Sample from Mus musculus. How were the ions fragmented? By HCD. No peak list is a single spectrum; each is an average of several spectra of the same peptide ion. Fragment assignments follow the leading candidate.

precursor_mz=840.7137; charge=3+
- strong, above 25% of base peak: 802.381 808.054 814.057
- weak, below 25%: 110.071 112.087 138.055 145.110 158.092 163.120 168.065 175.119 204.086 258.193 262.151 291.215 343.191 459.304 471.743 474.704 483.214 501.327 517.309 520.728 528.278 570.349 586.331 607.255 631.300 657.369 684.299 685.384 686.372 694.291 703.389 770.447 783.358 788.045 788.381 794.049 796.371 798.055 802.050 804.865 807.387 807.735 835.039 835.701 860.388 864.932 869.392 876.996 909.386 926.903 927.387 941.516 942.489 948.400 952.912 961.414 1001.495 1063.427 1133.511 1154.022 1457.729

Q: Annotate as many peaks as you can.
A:
y1	175.12
y2	262.15
y5	607.26
y6	694.29
y8^2	483.21
y12^2	684.30
y14^2	804.87
y15^2	869.39
y16^2	926.90
b1	258.19
b3	501.33
b5	783.36
b7^2	520.73
y1-NH3	158.09
y8-NH3	948.40
y8-NH3^2	474.70
y9-NH3	1063.43
y14-NH3^2	796.37
y15-H2O^2	860.39
y17-H3PO4^2	961.41
b4-H3PO4	570.35
b5-H3PO4	685.38
b5-H3PO4^2	343.19
b7-H3PO4	942.49
b7-H3PO4^2	471.74
b8-H3PO4^2	528.28
b12-H3PO4	1457.73
b14-H3PO4^2	864.93
prec-H3PO4^3	808.05
prec-NH3^3	835.04
imm. R-NH3	112.09
cleaved tag	145.11

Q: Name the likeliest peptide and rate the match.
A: [iTRAQ4plex]-LSRS[Phospho]DEQLSSLDRDSGQC[Carbamidomethyl]SR (confidence 95%); or [iTRAQ4plex]-LS[Phospho]RSDEQLSSLDRDSGQC[Carbamidomethyl]SR (confidence 5%)
Too few site-determining ions to place the modification firmly.

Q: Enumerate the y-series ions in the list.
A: y1, y2, y5, y6, y8, y12, y14, y15 and y16.

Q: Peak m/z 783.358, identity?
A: You are looking at b5 at m/z 783.358, which corresponds to the first 5 residues (LSRSD), charge 1+.